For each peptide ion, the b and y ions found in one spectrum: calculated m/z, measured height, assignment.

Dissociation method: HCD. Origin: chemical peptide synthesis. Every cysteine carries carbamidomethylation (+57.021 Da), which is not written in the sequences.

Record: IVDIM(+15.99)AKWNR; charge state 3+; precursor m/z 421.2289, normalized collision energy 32
175.119=270 "y1"|213.160=140 "b2"|238.124=20 "y3++"|289.162=180 "y2"
302.172=70 "y4++"|328.187=150 "b3"|337.690=80 "y5++"|411.208=639 "y6++"
467.750=529 "y7++"|475.241=839 "y3"|525.263=639 "y8++"|574.798=300 "y9++"
603.336=509 "y4"|674.373=999 "y5"|821.409=310 "y6"|934.493=40 "y7"
1049.520=30 "y8"

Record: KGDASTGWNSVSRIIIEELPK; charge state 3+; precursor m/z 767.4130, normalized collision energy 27
147.113=50 "y1"|186.124=40 "b2"|244.166=999 "y2"|301.151=100 "b3"
357.250=110 "y3"|372.188=50 "b4"|459.220=20 "b5"|486.292=110 "y4"
615.335=20 "y5"|673.826=40 "b13++"|692.414=20 "y12++"|728.419=20 "y6"
730.368=30 "b14++"|786.910=110 "b15++"|841.503=20 "y7"|842.475=30 "y14++"
843.452=80 "b16++"|870.986=100 "y15++"|907.973=190 "b17++"|921.510=100 "y16++"
965.026=130 "y17++"|972.495=490 "b18++"|1000.544=180 "y18++"|1029.037=689 "b19++"
1058.058=60 "y19++"|1086.568=460 "y20++"

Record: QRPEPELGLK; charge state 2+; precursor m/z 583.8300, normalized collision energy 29
147.113=719 "y1"|260.197=230 "y2"|285.167=350 "b2"|304.661=10 "b5++"
317.218=430 "y3"|369.182=60 "b6++"|425.725=90 "b7++"|430.302=569 "y4"
441.750=70 "y8++"|454.235=330 "b8++"|510.777=60 "b9++"|511.262=360 "b4"
519.801=60 "y9++"|656.398=390 "y6"|737.358=829 "b6"|850.442=310 "b7"
882.493=519 "y8"|907.463=999 "b8"|1020.547=749 "b9"

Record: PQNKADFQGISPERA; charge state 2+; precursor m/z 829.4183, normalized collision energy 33
226.119=999 "b2"|246.156=176 "y2"|340.162=353 "b3"|468.257=206 "b4"
472.251=382 "y4"|539.294=147 "b5"|559.283=529 "y5"|560.275=147 "y10++"
654.321=206 "b6"|659.841=88 "y12++"|672.367=88 "y6"|716.863=176 "y13++"
729.389=411 "y7"|780.892=59 "y14++"|784.894=59 "b14++"|801.389=118 "b7"
857.448=294 "y8"|929.448=59 "b8"|1004.516=705 "y9"|1119.543=676 "y10"
1190.580=823 "y11"|1318.675=206 "y12"|1432.718=353 "y13"

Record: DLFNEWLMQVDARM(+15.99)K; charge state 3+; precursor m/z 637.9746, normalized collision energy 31
147.113=70 "y1"|229.118=729 "b2"|261.147=40 "y4++"|294.148=50 "y2"
368.195=100 "y6++"|376.187=80 "b3"|432.224=60 "y7++"|450.249=50 "y3"
490.230=10 "b4"|497.744=300 "y8++"|521.286=280 "y4"|554.286=310 "y9++"
619.272=70 "b5"|636.313=310 "y5"|647.326=519 "y10++"|711.847=390 "y11++"
735.382=280 "y6"|768.869=789 "y12++"|842.403=999 "y13++"|863.440=320 "y7"
918.436=20 "b7"|994.481=460 "y8"|1107.565=200 "y9"|1293.644=50 "y10"
1422.687=20 "y11"

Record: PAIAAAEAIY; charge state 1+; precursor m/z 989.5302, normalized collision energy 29
169.097=280 "b2"|282.181=470 "b3"|295.165=20 "y2"|353.218=579 "b4"
424.255=609 "b5"|495.293=470 "b6"|624.335=659 "b7"|695.372=999 "b8"
808.456=130 "b9"

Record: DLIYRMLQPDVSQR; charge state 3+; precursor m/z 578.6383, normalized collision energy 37
175.119=290 "y1"|229.118=337 "b2"|303.178=23 "y2"|331.187=23 "b5++"
342.202=35 "b3"|351.182=116 "y6++"|390.210=209 "y3"|489.278=743 "y4"
604.305=256 "y5"|615.325=70 "y10++"|661.367=174 "b5"|696.856=465 "y11++"
701.358=999 "y6"|753.398=500 "y12++"|792.407=163 "b6"|829.416=58 "y7"
905.491=163 "b7"|942.500=46 "y8"|1033.550=105 "b8"

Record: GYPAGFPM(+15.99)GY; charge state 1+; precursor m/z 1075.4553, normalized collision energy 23
483.191=999 "y4"|593.272=130 "b6"|630.259=60 "y5"|687.281=70 "y6"
690.325=20 "b7"|837.360=50 "b8"|855.371=639 "y8"|894.381=40 "b9"